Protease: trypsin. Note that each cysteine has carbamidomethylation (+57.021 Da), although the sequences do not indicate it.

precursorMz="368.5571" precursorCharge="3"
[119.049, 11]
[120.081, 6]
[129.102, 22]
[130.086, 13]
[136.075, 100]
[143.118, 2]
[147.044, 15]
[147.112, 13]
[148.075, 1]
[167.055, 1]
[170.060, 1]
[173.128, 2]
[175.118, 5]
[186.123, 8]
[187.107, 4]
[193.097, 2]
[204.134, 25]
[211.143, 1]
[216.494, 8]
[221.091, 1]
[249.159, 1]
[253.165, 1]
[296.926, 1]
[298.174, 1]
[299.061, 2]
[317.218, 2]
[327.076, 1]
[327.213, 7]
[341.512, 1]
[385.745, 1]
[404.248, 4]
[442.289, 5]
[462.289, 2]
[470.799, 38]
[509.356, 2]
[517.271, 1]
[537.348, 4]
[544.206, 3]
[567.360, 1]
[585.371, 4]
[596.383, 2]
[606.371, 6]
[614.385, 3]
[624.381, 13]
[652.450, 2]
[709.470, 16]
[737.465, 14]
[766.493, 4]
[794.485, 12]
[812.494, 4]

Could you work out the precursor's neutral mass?
In daltons, 1102.649, from (m/z − 1.00728) × 3.

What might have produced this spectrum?
YGIRPLSLGK (firm, 99%)

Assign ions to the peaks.
129.102  y1-18
130.086  y1-17
136.075  imm(Y)
147.112  y1
186.123  y2-18
187.107  y2-17
193.097  a2
204.134  y2
211.143  internal-PL
221.091  b2
298.174  internal-PLS
317.218  y3
327.213  internal-GIR
385.745  y7^2
404.248  y4
442.289  y8^2
462.289  y9-17^2
470.799  y9^2
614.385  y6

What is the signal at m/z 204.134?
m/z 204.134 corresponds to y2, i.e. the last 2 residues (GK), charge 1+.

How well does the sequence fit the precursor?
Calc. m/z 368.5572, error -0.4 ppm.

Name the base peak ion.
The ion observed at m/z 136.075 is imm(Y). It represents the immonium ion of tyrosine.

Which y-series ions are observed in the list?
y1, y2, y3, y4, y6, y7, y8 and y9.